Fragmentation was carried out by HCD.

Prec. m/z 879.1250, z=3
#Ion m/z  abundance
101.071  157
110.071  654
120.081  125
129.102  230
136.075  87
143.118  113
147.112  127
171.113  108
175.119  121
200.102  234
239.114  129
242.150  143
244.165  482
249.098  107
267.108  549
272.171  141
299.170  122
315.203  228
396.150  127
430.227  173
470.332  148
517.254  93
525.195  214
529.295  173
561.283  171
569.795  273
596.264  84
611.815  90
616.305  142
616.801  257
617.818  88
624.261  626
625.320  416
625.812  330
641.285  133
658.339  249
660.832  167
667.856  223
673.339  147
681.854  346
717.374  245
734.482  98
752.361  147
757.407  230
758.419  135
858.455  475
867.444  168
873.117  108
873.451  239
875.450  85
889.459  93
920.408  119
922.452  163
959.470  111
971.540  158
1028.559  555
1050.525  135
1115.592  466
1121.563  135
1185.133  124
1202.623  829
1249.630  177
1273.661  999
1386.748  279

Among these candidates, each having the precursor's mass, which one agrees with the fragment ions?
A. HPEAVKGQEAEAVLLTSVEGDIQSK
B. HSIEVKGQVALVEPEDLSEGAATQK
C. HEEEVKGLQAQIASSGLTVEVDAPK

C fits best.

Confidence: 99%
Fragment matches: 101.07 [Q immonium] | 110.07 [H immonium] | 129.10 [y1-18] | 143.12 [GL-28 internal] | 147.11 [y1] | 171.11 [GL internal] | 200.10 [QA internal] | 239.11 [a2] | 242.15 [LQ internal] | 244.17 [y2] | 249.10 [b2-18] | 267.11 [b2] | 299.17 [GLQ internal] | 315.20 [y3] | 396.15 [b3] | 430.23 [y4] | 517.25 [b9-17(2+)] | 525.20 [b4] | 529.30 [y5] | 561.28 [b10(2+)] | 596.26 [a5] | 616.31 [b11-18(2+)] | 616.80 [b11-17(2+)] | 624.26 [b5] | 658.34 [y6] | 673.34 [b12-17(2+)] | 681.85 [b12(2+)] | 717.37 [b13(2+)] | 752.36 [b6] | 757.41 [y7] | 858.46 [y8] | 873.12 [prec-18(3+)] | 873.45 [prec-17(3+)] | 889.46 [b17(2+)] | 922.45 [b8] | 971.54 [y9] | 1028.56 [y10] | 1050.53 [b9] | 1115.59 [y11] | 1121.56 [b10] | 1185.13 [y23(2+)] | 1202.62 [y12] | 1249.63 [b11] | 1273.66 [y13] | 1386.75 [y14]